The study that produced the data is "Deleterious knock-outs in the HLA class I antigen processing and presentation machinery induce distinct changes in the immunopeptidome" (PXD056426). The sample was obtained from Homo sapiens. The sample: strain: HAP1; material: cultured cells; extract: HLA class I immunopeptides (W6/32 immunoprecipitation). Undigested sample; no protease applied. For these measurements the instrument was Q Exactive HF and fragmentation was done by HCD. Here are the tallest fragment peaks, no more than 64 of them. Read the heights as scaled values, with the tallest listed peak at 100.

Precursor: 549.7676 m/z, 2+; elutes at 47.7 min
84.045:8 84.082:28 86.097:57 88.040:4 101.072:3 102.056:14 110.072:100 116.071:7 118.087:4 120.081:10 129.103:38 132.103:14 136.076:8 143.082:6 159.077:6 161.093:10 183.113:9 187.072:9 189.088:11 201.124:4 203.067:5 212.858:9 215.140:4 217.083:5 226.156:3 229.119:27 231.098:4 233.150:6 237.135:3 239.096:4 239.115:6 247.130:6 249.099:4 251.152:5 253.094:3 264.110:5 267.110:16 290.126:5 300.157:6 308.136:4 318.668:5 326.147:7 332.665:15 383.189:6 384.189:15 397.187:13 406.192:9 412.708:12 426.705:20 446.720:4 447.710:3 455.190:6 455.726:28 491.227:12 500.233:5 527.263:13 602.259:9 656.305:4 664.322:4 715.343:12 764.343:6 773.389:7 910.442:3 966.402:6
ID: STHEFLHEV
Assignment confidence: high, 99%
Alternatives: nothing close
PTMs: none; Precursor mass error: +5.9 ppm; Protein: Vacuolar protein sorting-associated protein 16 homolog (VPS16, Q9H269); Location: 322-330; Species: Homo sapiens
Annotated peaks: 118.087 [y1], 247.130 [y2], 384.189 [y3], 773.389 [y6], 910.442 [y7], 455.726 [y7^2], 189.088 [b2], 326.147 [b3], 455.190 [b4], 602.259 [b5], 715.343 [b6], 426.705 [b7^2], 491.227 [b8^2], 229.119 [y2-H2O], 446.720 [y7-H2O^2], 308.136 [b3-H2O], 161.093 [a2], 239.115 [int TH], 249.099 [int HE-H2O], 251.152 [int LH], 267.110 [int HE], 527.263 [int HEFL], 84.045 [imm E-H2O], 86.097 [imm L/I], 102.056 [imm E], 110.072 [imm H], 120.081 [imm F]